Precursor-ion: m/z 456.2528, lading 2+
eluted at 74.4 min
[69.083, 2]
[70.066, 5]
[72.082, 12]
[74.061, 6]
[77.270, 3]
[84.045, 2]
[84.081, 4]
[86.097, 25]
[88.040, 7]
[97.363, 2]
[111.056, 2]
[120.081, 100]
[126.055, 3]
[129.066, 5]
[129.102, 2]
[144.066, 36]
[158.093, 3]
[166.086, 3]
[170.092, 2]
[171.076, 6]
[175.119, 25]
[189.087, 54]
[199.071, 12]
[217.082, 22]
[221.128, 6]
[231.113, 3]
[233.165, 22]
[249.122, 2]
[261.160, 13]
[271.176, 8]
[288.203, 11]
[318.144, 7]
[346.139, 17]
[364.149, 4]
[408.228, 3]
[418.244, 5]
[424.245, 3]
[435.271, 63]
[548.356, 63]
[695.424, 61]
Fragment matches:
m/z 175.119: y1
m/z 288.203: y2
m/z 435.271: y3
m/z 548.356: y4
m/z 695.424: y5
m/z 217.082: b2
m/z 364.149: b3
m/z 158.093: y1-NH3
m/z 271.176: y2-NH3
m/z 418.244: y3-NH3
m/z 199.071: b2-H2O
m/z 346.139: b3-H2O
m/z 88.040: a1
m/z 189.087: a2
m/z 221.128: int(TF-CO)
m/z 231.113: int(TF-H2O)
m/z 233.165: int(FL-CO)
m/z 249.122: int(TF)
m/z 261.160: int(FL)
m/z 408.228: int(FLF)
m/z 74.061: imm T
m/z 86.097: imm L/I
m/z 120.081: imm F
Proposed sequence: DTFLFIR [99%]
PTMs: none
Molecular formula: C44H66N10O11
Monoisotopic mass: 910.4913 Da
Share of listed intensity explained: 84%
Cleavages seen: 5 of 6
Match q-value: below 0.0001
Protein match: Quinone-dependent D-lactate dehydrogenase (dld, A1B668)
Species: Paracoccus denitrificans
Precursor neutral mass: 910.491 Da
Order not shown by the fragments: D1-T2

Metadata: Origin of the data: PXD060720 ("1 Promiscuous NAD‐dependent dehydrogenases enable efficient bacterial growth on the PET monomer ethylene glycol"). The sample was sourced from Paracoccus denitrificans SD1. Protease for the digest: trypsin. Fragment spectra were generated by HCD and measured on Orbitrap Exploris 480.